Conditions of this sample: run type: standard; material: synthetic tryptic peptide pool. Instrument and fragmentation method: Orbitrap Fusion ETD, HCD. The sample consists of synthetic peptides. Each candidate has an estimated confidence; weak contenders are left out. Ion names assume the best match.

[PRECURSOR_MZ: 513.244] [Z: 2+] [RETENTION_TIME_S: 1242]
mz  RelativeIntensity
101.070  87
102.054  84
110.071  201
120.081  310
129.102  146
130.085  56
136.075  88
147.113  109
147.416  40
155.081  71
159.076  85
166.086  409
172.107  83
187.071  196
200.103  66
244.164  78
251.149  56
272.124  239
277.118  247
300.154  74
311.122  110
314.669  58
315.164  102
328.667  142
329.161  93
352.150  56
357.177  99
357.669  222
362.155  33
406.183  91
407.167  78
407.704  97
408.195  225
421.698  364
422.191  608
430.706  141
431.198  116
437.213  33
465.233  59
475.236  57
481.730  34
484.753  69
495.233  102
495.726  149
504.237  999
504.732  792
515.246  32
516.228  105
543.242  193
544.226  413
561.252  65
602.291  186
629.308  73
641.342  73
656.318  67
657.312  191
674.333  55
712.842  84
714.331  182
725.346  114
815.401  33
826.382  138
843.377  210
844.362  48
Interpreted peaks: 166.086 [y1], 352.150 [y3], 465.233 [y4], 602.291 [y5], 826.382 [y7], 200.103 [b2], 561.252 [b5], 674.333 [b6], 430.706 [b8++], 277.118 [y2-H2O], 406.183 [b4-H2O], 407.167 [b4-NH3], 543.242 [b5-H2O], 544.226 [b5-NH3], 272.124 [b5-H2O++], 657.312 [b6-NH3], 328.667 [b6-H2O++], 329.161 [b6-NH3++], 714.331 [b7-NH3], 357.177 [b7-H2O++], 357.669 [b7-NH3++], 843.377 [b8-NH3], 421.698 [b8-H2O++], 422.191 [b8-NH3++], 101.070 [a1], 172.107 [a2], 504.237 [prec-H2O++], 504.732 [prec-NH3++], 159.076 [int AS], 187.071 [int GE], 251.149 [int HI], 300.154 [int IGE], 362.155 [int SHH], 437.213 [int HIGE], 475.236 [int SHHI], 102.054 [imm E], 110.071 [imm H], 120.081 [imm F]
Top hit: QASHHIGEF (prob. 0.99)
Modifications: none | Calculated monoisotopic mass: 1024.4726 Da | Matched intensity: 77% | Precursor neutral mass: 1024.473 Da | Cleavage: one end was not made by the enzyme | Stretches of unproven order: Q1-A2, S3-H4, G7-E8